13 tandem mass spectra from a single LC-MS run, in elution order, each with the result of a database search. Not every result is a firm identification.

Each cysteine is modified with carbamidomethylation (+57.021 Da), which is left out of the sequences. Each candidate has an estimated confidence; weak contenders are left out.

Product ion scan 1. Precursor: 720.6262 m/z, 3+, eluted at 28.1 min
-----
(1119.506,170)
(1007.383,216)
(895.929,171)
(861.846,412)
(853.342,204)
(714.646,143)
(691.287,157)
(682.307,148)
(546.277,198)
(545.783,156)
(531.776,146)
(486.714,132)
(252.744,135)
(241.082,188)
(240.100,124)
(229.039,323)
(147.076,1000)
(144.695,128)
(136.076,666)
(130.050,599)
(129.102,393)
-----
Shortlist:
  KKSLDSDESEDEEDDYQQ, 0.90
Precursor error: -4.4 ppm; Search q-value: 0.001; Protein: 28 kDa heat- and acid-stable phosphoprotein (PDAP1, Q13442); Protein positions: 55-72; Species: Homo sapiens
Interpreted peaks: b2^2 129.10, y1-17 130.05, imm(Y) 136.08, y1 147.08, b12^2 682.31, b15-17^2 853.34, b15^2 861.85, y17-18^2 1007.38, b10 1119.51

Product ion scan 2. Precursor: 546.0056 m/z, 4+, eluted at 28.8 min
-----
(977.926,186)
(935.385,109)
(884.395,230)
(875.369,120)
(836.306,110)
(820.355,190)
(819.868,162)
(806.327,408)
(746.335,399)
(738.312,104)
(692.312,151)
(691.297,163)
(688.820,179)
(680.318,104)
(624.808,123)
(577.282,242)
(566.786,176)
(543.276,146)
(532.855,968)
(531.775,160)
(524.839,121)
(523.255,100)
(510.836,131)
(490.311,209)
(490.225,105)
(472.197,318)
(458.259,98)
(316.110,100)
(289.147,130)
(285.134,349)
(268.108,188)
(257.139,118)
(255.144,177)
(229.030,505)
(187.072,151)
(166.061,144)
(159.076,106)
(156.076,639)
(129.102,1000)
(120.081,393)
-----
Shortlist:
  KVGEEFDEDNRGLDNRKC, 0.90
Precursor error: +0.8 ppm; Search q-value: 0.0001; Protein: Retinoid-binding protein 7 (RBP7, Q96R05); Protein positions: 66-83; Species: Homo sapiens
Interpreted peaks: imm(F) 120.08, y4^2 289.15, b5 543.28, y9^2 566.79, y4 577.28, y11-17^2 680.32, b12^2 688.82, y5 692.31, y12^2 746.34, y13^2 819.87, y14-18^2 875.37, y14^2 884.40

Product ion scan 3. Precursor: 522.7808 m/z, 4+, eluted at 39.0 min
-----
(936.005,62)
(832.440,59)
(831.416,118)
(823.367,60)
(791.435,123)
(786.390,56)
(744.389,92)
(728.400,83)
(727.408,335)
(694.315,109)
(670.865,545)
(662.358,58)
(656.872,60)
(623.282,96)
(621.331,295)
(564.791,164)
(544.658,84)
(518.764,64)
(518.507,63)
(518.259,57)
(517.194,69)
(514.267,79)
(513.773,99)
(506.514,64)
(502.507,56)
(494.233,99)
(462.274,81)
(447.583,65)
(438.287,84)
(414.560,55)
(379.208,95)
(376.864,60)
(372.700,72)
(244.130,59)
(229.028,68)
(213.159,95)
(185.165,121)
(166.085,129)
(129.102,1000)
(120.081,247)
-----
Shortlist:
  KDKGTGREQQIVIQSSGGLS, 0.90
Precursor error: -1.4 ppm; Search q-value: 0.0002; Protein: Stress-70 protein, mitochondrial (HSPA9, P38646); Protein positions: 535-554; Species: Homo sapiens
Interpreted peaks: b2 244.13, b10^3 376.86, b11^3 414.56, b12^3 447.58, b10^2 564.79, b11^2 621.33, b12-17^2 662.36, b12^2 670.87, b13^2 727.41, b14^2 791.44
Likely co-fragmented peptide: KQIM[Oxidation]GGFKETKEAEDGFR [z=4] - y3 379.21, y4 494.23, y5 623.28, y6 694.32

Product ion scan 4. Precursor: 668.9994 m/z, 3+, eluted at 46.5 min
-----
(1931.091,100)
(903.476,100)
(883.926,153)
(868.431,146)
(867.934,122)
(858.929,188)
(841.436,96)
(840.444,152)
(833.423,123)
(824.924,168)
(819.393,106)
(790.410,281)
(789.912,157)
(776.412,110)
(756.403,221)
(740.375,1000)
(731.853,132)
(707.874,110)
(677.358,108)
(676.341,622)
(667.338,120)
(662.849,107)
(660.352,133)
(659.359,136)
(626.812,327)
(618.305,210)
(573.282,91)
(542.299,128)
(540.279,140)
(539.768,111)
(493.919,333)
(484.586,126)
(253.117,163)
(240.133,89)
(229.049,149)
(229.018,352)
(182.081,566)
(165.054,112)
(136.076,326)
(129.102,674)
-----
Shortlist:
  KQNLSRSWHDVQVSSAY, 0.90
Precursor error: -2.5 ppm; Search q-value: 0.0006; Protein: Tumor protein D54 (TPD52L2, O43399); Protein positions: 90-106; Species: Homo sapiens
Interpreted peaks: imm(Y) 136.08, y1 182.08, b2-17 240.13, y2 253.12, b10-17^2 618.31, b10^2 626.81, b11-18^2 667.34, b11^2 676.34, b12-17^2 731.85, b12^2 740.38, b13^2 789.91, b13^2 M+1 790.41, b14-17^2 824.92, b14^2 833.42, b15-18^2 867.93, b15-17^2 868.43

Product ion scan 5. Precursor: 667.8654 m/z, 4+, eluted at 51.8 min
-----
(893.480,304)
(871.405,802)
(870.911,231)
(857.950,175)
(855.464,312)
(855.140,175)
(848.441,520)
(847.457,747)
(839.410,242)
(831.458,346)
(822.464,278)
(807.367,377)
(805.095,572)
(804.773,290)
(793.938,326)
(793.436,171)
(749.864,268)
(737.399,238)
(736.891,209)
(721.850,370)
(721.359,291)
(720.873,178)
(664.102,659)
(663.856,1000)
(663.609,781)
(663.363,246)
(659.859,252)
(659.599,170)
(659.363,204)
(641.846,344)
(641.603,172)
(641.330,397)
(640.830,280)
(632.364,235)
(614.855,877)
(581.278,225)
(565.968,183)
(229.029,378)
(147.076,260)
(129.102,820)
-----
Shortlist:
  KQVRELEAELEDERKQRALAVAS, 0.90
Precursor error: +0.8 ppm; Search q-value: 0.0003; Protein: Myosin-10 (MYH10, P35580); Protein positions: 1596-1618; Species: Homo sapiens
Interpreted peaks: y11^2 614.86, b11^2 663.36, prec-17^4 663.61, y12-17^2 663.86, b12^2 720.87, y13^2 736.89, y13^2 M+1 737.40, y14^2 793.44, y14^2 M+1 793.94, y21^3 804.77, b21^3 831.46, y22^3 847.46, b22^3 855.14, y15^2 857.95, y16^2 893.48

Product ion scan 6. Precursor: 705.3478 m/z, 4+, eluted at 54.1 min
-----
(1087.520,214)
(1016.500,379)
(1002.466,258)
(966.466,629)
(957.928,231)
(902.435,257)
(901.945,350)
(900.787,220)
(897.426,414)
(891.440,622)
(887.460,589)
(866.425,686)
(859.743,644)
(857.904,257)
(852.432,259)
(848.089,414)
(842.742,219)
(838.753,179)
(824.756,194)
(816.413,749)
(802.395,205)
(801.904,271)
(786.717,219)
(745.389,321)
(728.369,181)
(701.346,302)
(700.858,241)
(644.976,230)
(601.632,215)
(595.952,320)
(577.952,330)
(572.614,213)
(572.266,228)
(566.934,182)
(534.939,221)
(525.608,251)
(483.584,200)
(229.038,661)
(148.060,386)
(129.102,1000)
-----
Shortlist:
  KLGRYNEEERAQQEAEAAQRLAEE, 0.90
Precursor error: -0.7 ppm; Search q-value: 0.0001; Protein: Tubulin-folding cofactor B (TBCB, Q99426); Protein positions: 129-152; Species: Homo sapiens
Interpreted peaks: y1 148.06, b13^3 534.94, b14^3 577.95, b15^3 601.63, y6 745.39, b20^3 786.72, b13^2 801.90, y7 816.41, b22^3 848.09, b14-17^2 857.90, y22^3 859.74, b14^2 866.43, y8 887.46, y23^3 897.43, b15^2 901.95, b16^2 966.47, y9 1016.50

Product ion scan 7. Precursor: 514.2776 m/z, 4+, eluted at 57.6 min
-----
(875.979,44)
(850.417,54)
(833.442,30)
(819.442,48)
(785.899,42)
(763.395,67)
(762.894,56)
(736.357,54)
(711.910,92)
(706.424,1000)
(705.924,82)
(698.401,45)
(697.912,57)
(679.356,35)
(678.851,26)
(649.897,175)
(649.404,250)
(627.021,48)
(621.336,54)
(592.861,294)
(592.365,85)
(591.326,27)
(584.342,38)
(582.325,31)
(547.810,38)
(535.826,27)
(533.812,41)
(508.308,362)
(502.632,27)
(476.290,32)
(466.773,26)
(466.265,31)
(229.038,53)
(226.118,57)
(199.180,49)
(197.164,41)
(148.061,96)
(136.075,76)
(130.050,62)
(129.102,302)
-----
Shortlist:
  KLIEVDDERKLRTFYE, 0.90
Precursor error: -1.5 ppm; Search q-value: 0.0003; Protein: Small ribosomal subunit protein eS6 (RPS6, P62753); Protein positions: 14-29; Species: Homo sapiens
Interpreted peaks: y1-18 130.05, imm(Y) 136.08, y1 148.06, y8-18^2 547.81, y9^2 621.34, y10^2 678.85, y10^2 M+1 679.36, b6 698.40, y11^2 736.36, y12^2 785.90, y13^2 850.42

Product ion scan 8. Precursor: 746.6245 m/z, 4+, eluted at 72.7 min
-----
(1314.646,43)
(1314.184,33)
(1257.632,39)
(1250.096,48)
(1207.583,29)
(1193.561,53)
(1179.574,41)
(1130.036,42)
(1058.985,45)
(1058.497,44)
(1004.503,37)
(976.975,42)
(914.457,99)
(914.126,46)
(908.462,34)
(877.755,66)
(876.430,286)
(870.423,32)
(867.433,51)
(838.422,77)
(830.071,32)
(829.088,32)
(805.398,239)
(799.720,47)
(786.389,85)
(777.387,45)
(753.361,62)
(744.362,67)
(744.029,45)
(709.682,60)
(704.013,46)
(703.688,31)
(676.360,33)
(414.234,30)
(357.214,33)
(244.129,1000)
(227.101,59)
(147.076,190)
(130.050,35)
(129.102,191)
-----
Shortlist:
  KLGDVYVNDAFGTAHRAHSSMVGVNLPQ, 0.90
Precursor error: -2.7 ppm; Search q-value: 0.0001; Protein: Phosphoglycerate kinase 1 (PGK1, P00558); Protein positions: 156-183; Species: Homo sapiens
Interpreted peaks: y1-17 130.05, y1 147.08, y2-17 227.10, y2 244.13, y3 357.21, b4 414.23, b6 676.36, b20^3 709.68, b21^3 753.36, b22^3 786.39, b23^3 805.40, b24^3 838.42, b25^3 876.43, b17^2 908.46, b26^3 914.13, b26^3 M+1 914.46, b18^2 976.98, b9 1004.50, b10-17 1058.50, b23^2 1207.58

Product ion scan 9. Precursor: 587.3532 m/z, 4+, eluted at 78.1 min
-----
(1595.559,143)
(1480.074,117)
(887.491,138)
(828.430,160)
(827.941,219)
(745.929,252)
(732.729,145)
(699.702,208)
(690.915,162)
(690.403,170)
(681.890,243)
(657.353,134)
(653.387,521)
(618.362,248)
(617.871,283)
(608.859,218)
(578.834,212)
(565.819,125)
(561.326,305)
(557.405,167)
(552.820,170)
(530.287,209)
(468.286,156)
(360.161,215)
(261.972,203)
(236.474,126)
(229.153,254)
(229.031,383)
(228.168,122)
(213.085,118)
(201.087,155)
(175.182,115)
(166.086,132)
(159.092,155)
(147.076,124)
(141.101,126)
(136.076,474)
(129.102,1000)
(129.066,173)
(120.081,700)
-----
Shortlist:
  KKGNTALHIASLAGQAEVVKVLV, 0.90
Precursor error: +1.8 ppm; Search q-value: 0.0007
Interpreted peaks: b2^2 129.10, b11-17^2 552.82, y5 557.41, b11^2 561.33, b12-18^2 608.86, b12^2 617.87, b13^2 653.39, b14^2 681.89, b15^2 745.93

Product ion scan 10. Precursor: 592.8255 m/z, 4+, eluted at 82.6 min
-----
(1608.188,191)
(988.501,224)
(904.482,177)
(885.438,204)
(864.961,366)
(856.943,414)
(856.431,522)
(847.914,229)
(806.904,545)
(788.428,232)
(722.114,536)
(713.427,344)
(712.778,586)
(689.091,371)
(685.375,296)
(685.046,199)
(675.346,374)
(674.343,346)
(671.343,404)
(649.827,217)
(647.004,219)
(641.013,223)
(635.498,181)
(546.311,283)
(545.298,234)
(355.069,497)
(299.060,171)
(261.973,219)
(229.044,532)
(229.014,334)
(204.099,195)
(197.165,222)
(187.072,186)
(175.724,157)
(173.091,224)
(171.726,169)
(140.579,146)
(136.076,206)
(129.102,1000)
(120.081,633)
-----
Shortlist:
  KQTLENERGELANEVKVLLQG, 0.90
Precursor error: -1.2 ppm; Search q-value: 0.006; Protein: Myosin-9 (MYH9, P35579); Protein positions: 1219-1239; Species: Homo sapiens
Interpreted peaks: b2-18^2 120.08, y2-17 187.07, y2 204.10, b17^3 647.00, b11^2 649.83, y13^2 685.38, b14^2 806.90, b15-17^2 847.91, b15^2 856.43

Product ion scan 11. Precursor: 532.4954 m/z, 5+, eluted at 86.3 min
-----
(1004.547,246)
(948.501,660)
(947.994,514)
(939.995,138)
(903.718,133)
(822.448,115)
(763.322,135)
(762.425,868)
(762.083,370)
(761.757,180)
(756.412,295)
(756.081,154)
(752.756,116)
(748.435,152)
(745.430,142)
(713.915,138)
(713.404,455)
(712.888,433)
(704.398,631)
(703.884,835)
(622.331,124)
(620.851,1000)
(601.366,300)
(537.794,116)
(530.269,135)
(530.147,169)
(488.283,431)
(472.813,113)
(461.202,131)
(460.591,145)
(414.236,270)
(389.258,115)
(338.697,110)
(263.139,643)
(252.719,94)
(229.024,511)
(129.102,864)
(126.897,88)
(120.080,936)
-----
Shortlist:
  KRLIGRTWNDPSVQQDIKFLPF, 0.90
Precursor error: -1.3 ppm; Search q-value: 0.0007; Protein: Endoplasmic reticulum chaperone BiP (HSPA5, P11021); Protein positions: 96-117; Species: Homo sapiens
Interpreted peaks: imm(F) 120.08, y2 263.14, int(IKF) 389.26, b10^3 414.24, b10^2 620.85, b12-18^2 703.88, b12^2 712.89, b19^3 761.76, b13^2 762.43, b16^2 947.99, b16^2 M+1 948.50, b17^2 1004.55

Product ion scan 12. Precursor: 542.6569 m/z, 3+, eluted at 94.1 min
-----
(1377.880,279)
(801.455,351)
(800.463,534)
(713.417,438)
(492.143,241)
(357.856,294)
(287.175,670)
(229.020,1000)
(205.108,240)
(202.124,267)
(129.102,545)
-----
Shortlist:
  KKIDDLIGDLVQRL, 0.60
Interpreted peaks: b2^2 129.10, b6 713.42, y7 800.46

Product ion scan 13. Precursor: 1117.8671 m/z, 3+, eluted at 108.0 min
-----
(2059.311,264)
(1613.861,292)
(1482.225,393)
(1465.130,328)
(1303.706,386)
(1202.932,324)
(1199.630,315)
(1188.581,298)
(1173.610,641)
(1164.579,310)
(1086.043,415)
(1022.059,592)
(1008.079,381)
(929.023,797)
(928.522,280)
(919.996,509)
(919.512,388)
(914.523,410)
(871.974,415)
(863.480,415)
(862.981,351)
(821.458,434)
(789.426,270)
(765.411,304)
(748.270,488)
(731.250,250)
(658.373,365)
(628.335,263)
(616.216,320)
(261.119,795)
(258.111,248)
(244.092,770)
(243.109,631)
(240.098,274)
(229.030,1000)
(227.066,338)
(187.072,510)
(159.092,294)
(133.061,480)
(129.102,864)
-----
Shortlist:
  KDSTLIMQLLRDNLTLWTSDMQGDGEEQN, 0.90
Precursor error: +1.1 ppm; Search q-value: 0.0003; Protein: 14-3-3 protein epsilon (YWHAE, P62258); Protein positions: 215-243; Species: Homo sapiens
Interpreted peaks: y1 133.06, imm(W) 159.09, y2-18 243.11, y2-17 244.09, y2 261.12, b6 658.37, y7-17 731.25, y7 748.27, b7 789.43, b14^2 821.46, b15-18^2 862.98, b15-17^2 863.48, b15^2 871.97, b16-18^2 919.51, b16-17^2 920.00, b16^2 928.52, b20-17^2 1164.58

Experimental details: In terms of species, the sample is from Homo sapiens. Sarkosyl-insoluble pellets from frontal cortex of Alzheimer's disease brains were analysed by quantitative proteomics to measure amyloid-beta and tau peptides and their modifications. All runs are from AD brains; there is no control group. Sample details: material: frontal cortex; clinical group: Alzheimer's disease. Enzyme used for proteolysis: Lys-N. The measurements used Orbitrap Eclipse as the mass spectrometer and HCD for fragmentation.